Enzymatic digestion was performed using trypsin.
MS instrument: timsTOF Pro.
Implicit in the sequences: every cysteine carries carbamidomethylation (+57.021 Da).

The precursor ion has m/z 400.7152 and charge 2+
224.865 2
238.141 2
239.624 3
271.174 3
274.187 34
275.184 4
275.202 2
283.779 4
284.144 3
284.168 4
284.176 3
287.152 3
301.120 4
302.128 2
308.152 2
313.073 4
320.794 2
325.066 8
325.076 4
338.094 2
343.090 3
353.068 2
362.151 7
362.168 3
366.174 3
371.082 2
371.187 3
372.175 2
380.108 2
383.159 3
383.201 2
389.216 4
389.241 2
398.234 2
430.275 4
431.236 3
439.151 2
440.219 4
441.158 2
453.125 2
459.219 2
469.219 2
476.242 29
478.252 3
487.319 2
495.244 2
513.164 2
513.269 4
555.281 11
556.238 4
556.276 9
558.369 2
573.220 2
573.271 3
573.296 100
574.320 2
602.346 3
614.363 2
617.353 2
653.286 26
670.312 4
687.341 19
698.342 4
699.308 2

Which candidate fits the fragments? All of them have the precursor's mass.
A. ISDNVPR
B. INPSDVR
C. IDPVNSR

INPSDVR, option B. Matched fragment ions of the b and y series: 1 for A, 6 for B and 1 for C.

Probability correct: 99%
Peak identities: 274.187 y2, 389.216 y3, 476.242 y4, 573.296 y5, 287.152 y5^2, 687.341 y6, 459.219 y4-17, 555.281 y5-18, 556.276 y5-17, 670.312 y6-17